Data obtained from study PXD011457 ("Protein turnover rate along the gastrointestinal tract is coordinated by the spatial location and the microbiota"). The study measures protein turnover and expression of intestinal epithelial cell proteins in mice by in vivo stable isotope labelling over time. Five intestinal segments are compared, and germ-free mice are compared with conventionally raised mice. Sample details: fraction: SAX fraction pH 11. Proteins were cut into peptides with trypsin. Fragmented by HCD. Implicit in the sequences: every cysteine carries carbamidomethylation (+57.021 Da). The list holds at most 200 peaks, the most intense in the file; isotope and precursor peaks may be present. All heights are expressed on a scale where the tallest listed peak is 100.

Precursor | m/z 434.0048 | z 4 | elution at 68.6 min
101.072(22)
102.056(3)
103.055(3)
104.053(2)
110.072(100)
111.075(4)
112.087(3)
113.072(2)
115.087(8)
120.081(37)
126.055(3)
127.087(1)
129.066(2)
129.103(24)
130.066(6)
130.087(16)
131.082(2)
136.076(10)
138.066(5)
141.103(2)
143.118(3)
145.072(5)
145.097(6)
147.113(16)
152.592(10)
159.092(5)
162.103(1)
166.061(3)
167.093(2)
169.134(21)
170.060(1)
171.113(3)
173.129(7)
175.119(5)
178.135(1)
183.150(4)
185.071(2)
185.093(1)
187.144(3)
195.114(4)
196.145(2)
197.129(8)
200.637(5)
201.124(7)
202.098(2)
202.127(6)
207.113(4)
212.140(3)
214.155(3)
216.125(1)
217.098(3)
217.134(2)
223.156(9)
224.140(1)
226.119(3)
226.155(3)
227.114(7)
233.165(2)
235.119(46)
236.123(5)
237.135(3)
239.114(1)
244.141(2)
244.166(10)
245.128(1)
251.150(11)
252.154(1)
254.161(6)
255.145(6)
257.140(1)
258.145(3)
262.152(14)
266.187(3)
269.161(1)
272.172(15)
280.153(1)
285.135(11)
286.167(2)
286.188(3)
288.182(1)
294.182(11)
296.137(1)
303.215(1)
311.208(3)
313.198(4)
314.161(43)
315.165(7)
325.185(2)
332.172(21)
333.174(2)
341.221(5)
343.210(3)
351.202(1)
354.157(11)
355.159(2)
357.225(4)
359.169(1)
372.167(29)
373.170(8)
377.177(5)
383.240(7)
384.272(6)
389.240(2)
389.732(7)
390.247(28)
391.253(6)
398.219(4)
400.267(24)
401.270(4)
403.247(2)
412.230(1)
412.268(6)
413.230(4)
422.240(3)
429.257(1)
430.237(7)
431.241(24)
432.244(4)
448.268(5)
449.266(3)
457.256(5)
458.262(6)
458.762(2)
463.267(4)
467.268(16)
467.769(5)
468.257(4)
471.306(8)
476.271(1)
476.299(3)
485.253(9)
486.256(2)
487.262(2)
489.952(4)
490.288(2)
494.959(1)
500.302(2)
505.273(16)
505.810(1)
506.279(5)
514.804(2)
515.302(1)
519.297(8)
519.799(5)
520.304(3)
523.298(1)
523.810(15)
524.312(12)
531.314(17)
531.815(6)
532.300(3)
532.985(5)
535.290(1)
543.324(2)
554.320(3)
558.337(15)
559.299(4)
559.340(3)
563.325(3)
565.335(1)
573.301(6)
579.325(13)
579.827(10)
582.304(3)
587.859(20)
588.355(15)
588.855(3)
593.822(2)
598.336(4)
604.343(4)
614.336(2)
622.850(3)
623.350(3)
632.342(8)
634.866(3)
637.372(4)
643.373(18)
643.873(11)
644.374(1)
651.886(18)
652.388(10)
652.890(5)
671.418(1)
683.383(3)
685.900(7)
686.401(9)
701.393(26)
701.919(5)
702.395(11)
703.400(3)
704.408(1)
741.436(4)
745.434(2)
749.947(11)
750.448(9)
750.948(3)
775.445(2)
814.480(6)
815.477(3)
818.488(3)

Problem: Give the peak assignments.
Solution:
| m/z | ion |
|---|---|
| 101.07 | imm Q |
| 110.07 | imm H |
| 111.08 | imm H 13C |
| 112.09 | imm R-NH3 |
| 120.08 | imm F |
| 129.10 | y1-H2O |
| 130.09 | y1-NH3 |
| 147.11 | y1 |
| 169.13 | int PV-CO |
| 173.13 | int LS-CO |
| 195.11 | int PP |
| 197.13 | int PV |
| 200.64 | y3^2+ |
| 201.12 | int LS |
| 216.13 | b4^2+ |
| 235.12 | b2 |
| 236.12 | b2 13C |
| 244.14 | int SR |
| 254.16 | int PR |
| 280.15 | b5^2+ |
| 286.19 | y2-NH3 |
| 294.18 | int PPV |
| 303.22 | y2 |
| 314.16 | b3-H2O |
| 315.17 | b3-H2O 13C |
| 325.19 | int PVQ |
| 332.17 | b3 |
| 333.17 | b3 13C |
| 341.22 | int VQL |
| 357.23 | int LSR |
| 383.24 | y3-NH3 |
| 400.27 | y3 |
| 401.27 | y3 13C |
| 403.25 | a4 |
| 412.23 | int SAPR |
| 413.23 | b4-H2O |
| 422.24 | int PPVQ |
| 431.24 | b4 |
| 432.24 | b4 13C |
| 458.26 | b8^2+ |
| 458.76 | b8^2+ 13C |
| 471.31 | y4 |
| 500.30 | y13^3+ |
| 531.31 | y9^2+ |
| 531.82 | y9^2+ 13C |
| 558.34 | y5 |
| 559.30 | b5 |
| 559.34 | y5 13C |
| 587.86 | y10^2+ |
| 622.85 | b11-H2O^2+ |
| 623.35 | b11-H2O^2+ 13C |
| 643.37 | y11-NH3^2+ |
| 643.87 | y11-NH3^2+ 13C |
| 644.37 | y11-NH3^2+ 13C2 |
| 651.89 | y11^2+ |
| 652.39 | y11^2+ 13C |
| 652.89 | y11^2+ 13C2 |
| 671.42 | y6 |
| 741.44 | y13-NH3^2+ |
| 749.95 | y13^2+ |
| 750.45 | y13^2+ 13C |
| 750.95 | y13^2+ 13C2 |
| 818.49 | y7 |

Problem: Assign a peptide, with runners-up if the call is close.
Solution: HPPVQLSRFISAPRK (very strong)

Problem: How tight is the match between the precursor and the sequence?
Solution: The error is +0.3 ppm, given a calculated m/z of 434.0047.